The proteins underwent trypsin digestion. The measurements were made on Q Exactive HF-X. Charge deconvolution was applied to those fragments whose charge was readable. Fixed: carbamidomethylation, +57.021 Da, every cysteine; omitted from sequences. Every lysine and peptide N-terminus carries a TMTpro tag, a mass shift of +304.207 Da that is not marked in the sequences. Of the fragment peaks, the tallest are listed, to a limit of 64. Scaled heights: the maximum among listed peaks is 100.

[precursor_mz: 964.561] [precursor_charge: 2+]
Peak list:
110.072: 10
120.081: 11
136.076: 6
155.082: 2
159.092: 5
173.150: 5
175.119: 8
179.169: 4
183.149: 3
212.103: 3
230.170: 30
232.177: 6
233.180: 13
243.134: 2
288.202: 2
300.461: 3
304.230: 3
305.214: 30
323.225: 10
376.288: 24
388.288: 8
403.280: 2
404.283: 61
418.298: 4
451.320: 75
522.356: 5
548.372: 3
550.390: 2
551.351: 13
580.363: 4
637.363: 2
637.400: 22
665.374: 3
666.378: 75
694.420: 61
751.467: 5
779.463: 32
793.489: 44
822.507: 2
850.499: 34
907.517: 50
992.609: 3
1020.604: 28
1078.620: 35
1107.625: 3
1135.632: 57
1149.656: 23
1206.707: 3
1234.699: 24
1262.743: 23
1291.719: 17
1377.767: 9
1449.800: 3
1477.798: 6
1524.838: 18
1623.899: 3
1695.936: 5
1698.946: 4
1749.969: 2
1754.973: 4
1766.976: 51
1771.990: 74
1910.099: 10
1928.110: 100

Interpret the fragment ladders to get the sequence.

At charge 2+, a precursor m/z of 964.561 gives a neutral mass of 1927.107 Da.

Stepping through the y ions from the C-terminus, beginning from water plus a proton (19.018):
y1 451.320: +432.302 = K(+304.21)
y2 637.400: +186.080 = W
y3 694.420: +57.020 = G
y4 793.489: +99.069 = V
y 1078.620: +285.131 = possibly E + R, or V + W (order not shown)
y 1149.656: +71.036 = A
y 1262.743: +113.087 = L/I
y 1377.767: +115.024 = D
y 1524.838: +147.071 = F
Mass difference, last y ion to MH+: 403.28 = V with the terminal +304.21

The b ions, taken from the N-terminus, build up from a proton (1.007):
b1 404.283: +403.276 = V with the terminal +304.21
b2 551.351: +147.068 = F
b3 666.378: +115.027 = D
b4 779.463: +113.085 = L/I
b5 850.499: +71.036 = A
b6 907.517: +57.018 = G
b7 1020.604: +113.087 = L/I
b8 1135.632: +115.028 = D
b9 1234.699: +99.067 = V
b10 1291.719: +57.020 = G
b11 1477.798: +186.079 = W
The last b ion falls 432.31 short of MH+ minus water, which corresponds to K(+304.21)

The peptide assignment is VFDLAGLDVGWK, for which the calculated mass is 1927.106 Da. The steps do not tell L from I, so the letters chosen there are not shown by the ladders.

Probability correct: 99%
Peak labels: 451.32 -> y1; 637.40 -> y2; 694.42 -> y3; 793.49 -> y4; 1078.62 -> y7; 1149.66 -> y8; 1262.74 -> y9; 1377.77 -> y10; 1524.84 -> y11; 404.28 -> b1; 551.35 -> b2; 666.38 -> b3; 779.46 -> b4; 850.50 -> b5; 907.52 -> b6; 1020.60 -> b7; 1135.63 -> b8; 1234.70 -> b9; 1291.72 -> b10; 1477.80 -> b11; 376.29 -> a1; 751.47 -> a4; 822.51 -> a5; 992.61 -> a7; 1206.71 -> a9; 1449.80 -> a11; 1928.11 -> parent; 120.08 -> Imm-F; 159.09 -> Imm-W; 305.21 -> tag ion